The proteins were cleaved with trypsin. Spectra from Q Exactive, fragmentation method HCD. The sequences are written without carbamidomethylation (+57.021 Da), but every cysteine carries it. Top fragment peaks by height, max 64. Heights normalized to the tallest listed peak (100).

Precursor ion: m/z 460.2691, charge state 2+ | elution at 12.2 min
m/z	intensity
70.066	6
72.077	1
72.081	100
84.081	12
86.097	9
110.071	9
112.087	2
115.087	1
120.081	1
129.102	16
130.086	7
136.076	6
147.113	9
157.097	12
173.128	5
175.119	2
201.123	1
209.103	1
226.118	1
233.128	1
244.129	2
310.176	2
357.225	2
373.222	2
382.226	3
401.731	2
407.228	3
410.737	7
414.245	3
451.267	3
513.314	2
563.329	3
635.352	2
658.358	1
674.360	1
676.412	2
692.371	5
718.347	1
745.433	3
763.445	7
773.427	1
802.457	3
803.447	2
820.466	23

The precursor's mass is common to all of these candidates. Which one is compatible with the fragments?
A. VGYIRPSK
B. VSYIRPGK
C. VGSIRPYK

C = VGSIRPYK.

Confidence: 90%
Identified fragments: 147.113 = y(1); 310.176 = y(2); 407.228 = y(3); 563.329 = y(4); 676.412 = y(5); 763.445 = y(6); 382.226 = y(6)++; 820.466 = y(7); 410.737 = y(7)++; 157.097 = b(2); 244.129 = b(3); 513.314 = b(5); 773.427 = b(7); 130.086 = y(1)-NH3; 745.433 = y(6)-H2O; 373.222 = y(6)-H2O++; 802.457 = y(7)-H2O; 803.447 = y(7)-NH3; 401.731 = y(7)-H2O++; 226.118 = b(3)-H2O; 129.102 = a(2); 451.267 = precursor-H2O++; 173.128 = internal SI-CO; 201.123 = internal SI; 357.225 = internal SIR; 414.245 = internal GSIR; 70.066 = immonium P; 72.081 = immonium V; 84.081 = immonium K-NH3; 86.097 = immonium L/I; 112.087 = immonium R-NH3; 136.076 = immonium Y